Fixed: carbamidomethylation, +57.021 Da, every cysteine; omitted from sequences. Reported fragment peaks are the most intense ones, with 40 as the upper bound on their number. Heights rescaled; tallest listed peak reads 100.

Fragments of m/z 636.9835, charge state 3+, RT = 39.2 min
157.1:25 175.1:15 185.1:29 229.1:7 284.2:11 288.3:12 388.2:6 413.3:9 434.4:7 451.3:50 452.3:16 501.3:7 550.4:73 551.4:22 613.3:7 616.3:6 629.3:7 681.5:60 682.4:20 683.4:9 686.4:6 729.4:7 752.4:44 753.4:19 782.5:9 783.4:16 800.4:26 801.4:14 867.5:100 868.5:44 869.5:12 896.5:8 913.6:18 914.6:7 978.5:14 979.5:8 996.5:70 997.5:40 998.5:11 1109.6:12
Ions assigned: 175.1 = y1+ +R; 288.3 = y2+ +L; 451.3 = y3+ +Y; 550.4 = y4+ +V; 681.5 = y5+ +M; 752.4 = y6+ +A; 867.5 = y7+ +D; 996.5 = y8+ +E; 1109.6 = y9+ +I; 185.1 = b2+ +AL; 284.2 = b3+ +V; 413.3 = b4+ +E; 629.3 = b6+ +TD; 686.4 = b7+ +G; 800.4 = b8+ +N; 913.6 = b9+ +I; 978.5 = y8-H2O+; 782.5 = b8-H2O+; 783.4 = b8-NH3+; 896.5 = b9-NH3+; 157.1 = y1-H2O+ or a2+; 452.3 = y3+ 13C; 551.4 = y4+ 13C; 682.4 = y5+ 13C; 753.4 = y6+ 13C; 801.4 = b8+ 13C; 868.5 = y7+ 13C; 914.6 = b9+ 13C; 997.5 = y8+ 13C
Best candidate: ALVETDGNIEDAMVYLR - high, 99%
Mods: none; Molecular formula: C82H133N21O29S; Precursor error: -0.6 ppm; Share of listed intensity explained: 90%; Bond coverage: 14 of 16; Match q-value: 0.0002; Residues the ladder does not order: A1-L2, T5-D6

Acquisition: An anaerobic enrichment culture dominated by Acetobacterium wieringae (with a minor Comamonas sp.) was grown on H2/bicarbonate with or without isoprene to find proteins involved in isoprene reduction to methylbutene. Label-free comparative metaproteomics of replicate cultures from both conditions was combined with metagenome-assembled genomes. Digestion: trypsin. Which instrument and fragmentation? Orbitrap Fusion Lumos and HCD. Fragments were measured at unit resolution, so match them within 0.5 m/z.